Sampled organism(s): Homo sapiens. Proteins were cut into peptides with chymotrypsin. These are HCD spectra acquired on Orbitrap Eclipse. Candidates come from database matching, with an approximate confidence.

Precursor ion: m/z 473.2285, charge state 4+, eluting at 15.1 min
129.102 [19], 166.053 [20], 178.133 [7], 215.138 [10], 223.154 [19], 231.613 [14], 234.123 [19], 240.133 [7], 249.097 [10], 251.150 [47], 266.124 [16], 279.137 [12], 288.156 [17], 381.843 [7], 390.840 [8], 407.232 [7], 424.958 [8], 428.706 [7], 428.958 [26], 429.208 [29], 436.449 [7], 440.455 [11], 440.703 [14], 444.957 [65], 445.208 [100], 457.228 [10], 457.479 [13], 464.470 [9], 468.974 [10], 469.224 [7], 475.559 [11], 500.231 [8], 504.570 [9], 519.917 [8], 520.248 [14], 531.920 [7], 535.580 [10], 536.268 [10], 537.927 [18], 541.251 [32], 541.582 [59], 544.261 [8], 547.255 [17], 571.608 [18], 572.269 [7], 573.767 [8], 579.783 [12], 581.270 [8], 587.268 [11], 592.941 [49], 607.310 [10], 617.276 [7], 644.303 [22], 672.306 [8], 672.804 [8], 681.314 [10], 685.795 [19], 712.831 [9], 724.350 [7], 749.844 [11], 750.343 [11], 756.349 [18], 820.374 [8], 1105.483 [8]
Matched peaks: 166.053 (y1 +M(+15.99)), 279.137 (y2 +L), 407.232 (y3 +K), 536.268 (y4 +E), 607.310 (y5 +A), 579.783 (y9^2), 644.303 (y10^2 +E), 712.831 (y11^2 +H), 475.559 (y11^3), 756.349 (y12^2 +S), 504.570 (y12^3), 820.374 (y13^2 +Q), 547.255 (y13^3), 592.941 (y14^3 +H), 444.957 (y14^4), 251.150 (b2 +LH), 573.767 (b9^2), 537.927 (b13^3), 215.138 (y2-CH4SO), 724.350 (y12-CH4SO^2), 223.154 (a2), 457.228 (precursor-CH4SO^4), 468.974 (precursor-NH3^4), 445.208 (y14^4 iso1), 457.479 (precursor-CH4SO^4 iso1), 469.224 (precursor-NH3^4 iso1)
Proposed sequence: LHQSHEEREHAEKLM(+15.99) 99%
Formula: C78H124N26O27S; Theoretical neutral mass: 1888.8850 Da; Error: -0.1 ppm; Intensity explained: 51%; Cleavages seen: 12 of 14; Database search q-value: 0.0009; Source protein: Ferritin heavy chain (FTH1, P02794); Stretches of unproven order: E7-E9